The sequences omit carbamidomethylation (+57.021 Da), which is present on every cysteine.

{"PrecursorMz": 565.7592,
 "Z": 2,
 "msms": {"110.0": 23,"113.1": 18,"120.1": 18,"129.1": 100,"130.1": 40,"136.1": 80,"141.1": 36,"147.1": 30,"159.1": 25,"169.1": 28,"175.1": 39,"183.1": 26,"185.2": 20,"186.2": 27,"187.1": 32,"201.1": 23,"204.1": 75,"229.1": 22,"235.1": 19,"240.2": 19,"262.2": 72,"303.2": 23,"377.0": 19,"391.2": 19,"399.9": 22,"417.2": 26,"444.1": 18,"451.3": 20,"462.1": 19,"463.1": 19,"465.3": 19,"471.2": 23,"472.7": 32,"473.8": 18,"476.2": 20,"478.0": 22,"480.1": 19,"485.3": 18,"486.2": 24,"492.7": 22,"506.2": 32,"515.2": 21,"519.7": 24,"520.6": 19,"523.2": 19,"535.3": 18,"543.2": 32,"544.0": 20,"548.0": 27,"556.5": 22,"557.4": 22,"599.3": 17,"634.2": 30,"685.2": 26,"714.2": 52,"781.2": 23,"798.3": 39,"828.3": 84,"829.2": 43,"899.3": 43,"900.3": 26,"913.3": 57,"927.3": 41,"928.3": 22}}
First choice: GEYFKEN(+0.98)SR - secure, 99%
Precursor error: -0.1 ppm
Precursor neutral mass: 1129.504 Da
Peaks accounted for: 175.1 is y1, 262.2 is y2, 506.2 is y4, 634.2 is y5, 781.2 is y6, 391.2 is y6^2, 472.7 is y7^2, 187.1 is b2, 169.1 is b2-18, 159.1 is a2, 120.1 is imm F, 136.1 is imm Y

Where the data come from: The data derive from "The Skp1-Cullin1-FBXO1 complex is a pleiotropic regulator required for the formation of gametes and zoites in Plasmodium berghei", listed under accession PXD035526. The sample is from Plasmodium berghei anka. Formaldehyde-fixed parasites lysed in RIPA, anti-HA magnetic bead immunoprecipitation, on-bead urea reduction/alkylation and trypsin digestion, C18 desalting; nanoLC-ESI-MS/MS DDA on Q Exactive Plus or Orbitrap Fusion Lumos, 90 min C18 gradient. Experimental condition: strain: ANKA; extract: anti-HA co-immunoprecipitation. Fragment m/z values are accurate only to about 0.5.